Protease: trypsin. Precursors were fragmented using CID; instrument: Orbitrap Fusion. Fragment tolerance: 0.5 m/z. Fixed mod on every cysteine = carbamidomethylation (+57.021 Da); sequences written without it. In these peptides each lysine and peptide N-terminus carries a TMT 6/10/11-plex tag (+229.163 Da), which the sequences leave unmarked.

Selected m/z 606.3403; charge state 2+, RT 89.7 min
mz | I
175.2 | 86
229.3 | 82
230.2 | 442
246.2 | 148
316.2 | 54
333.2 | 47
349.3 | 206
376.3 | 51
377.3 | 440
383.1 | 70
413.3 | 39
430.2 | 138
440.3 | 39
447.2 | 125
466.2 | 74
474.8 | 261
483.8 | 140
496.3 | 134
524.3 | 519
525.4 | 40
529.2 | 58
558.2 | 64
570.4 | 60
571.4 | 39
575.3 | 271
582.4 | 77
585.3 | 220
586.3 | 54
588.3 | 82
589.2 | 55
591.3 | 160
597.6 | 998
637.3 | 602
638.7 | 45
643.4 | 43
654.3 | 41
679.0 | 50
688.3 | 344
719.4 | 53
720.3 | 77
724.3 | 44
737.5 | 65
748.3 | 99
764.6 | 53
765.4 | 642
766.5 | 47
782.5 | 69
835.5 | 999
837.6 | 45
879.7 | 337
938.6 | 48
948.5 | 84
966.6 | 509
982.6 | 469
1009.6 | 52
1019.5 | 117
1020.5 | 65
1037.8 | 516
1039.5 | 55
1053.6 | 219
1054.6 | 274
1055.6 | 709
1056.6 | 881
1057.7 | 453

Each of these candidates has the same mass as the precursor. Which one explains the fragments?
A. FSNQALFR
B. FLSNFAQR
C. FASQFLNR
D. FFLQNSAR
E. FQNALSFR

Choose D, FFLQNSAR. Series b and y, matched ions: 5 for A, 4 for B, 6 for C, 14 for D and 4 for E.

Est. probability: 0.99
Interpreted peaks: y1 at 175.2, y2-NH3 at 229.3, y2 at 246.2, y3-NH3 at 316.2, y3 at 333.2, a1 at 349.3, b1 at 377.3, y4-NH3 at 430.2, y4 at 447.2, a2 at 496.3, b2 at 524.3, b2 iso1 at 525.4, y5 at 575.3, precursor-H2O²⁺ at 597.6, b3 at 637.3, y6 at 688.3, a4 at 737.5, b4 at 765.4, b4 iso1 at 766.5, y7 at 835.5, b5 at 879.7, a6 at 938.6, b6-H2O at 948.5, b6 at 966.6, a7 at 1009.6, b7-H2O at 1019.5